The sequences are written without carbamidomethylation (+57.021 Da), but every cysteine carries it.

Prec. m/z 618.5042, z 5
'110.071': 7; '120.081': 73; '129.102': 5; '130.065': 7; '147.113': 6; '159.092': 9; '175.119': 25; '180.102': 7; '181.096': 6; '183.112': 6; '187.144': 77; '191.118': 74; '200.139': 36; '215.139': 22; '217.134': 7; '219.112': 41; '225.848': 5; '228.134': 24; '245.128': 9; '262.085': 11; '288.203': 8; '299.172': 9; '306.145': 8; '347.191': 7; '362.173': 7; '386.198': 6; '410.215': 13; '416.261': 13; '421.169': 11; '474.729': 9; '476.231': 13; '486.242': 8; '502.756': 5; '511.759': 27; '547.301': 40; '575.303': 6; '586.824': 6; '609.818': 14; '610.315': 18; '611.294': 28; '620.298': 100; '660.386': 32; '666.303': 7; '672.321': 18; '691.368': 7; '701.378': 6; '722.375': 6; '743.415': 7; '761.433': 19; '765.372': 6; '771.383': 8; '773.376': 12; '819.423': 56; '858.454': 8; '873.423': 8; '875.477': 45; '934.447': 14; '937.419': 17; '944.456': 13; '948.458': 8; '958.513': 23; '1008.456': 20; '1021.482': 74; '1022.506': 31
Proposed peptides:
- RNSQWVPTLPN[Deamidated]SSHHLDAVPCSTTINR	0.35
Peak labels:
m/z 175.119: y1
m/z 691.368: y6
m/z 948.458: y8
m/z 474.729: y8^2
m/z 773.376: y21^3
m/z 486.242: b4
m/z 672.321: b5
m/z 771.383: b6
m/z 386.198: b6^2
m/z 1021.482: b18^2
m/z 110.071: H immonium
m/z 159.092: W immonium

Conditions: The biological material was derived from Homo sapiens. Sample details: strain: Expi293F; material: purified recombinant PBAF complex bound to acetylated nucleosome; treatment: DSS cross-linking with ADP-BeF3. Cleaved with trypsin. How were the spectra acquired? On Q Exactive, using HCD.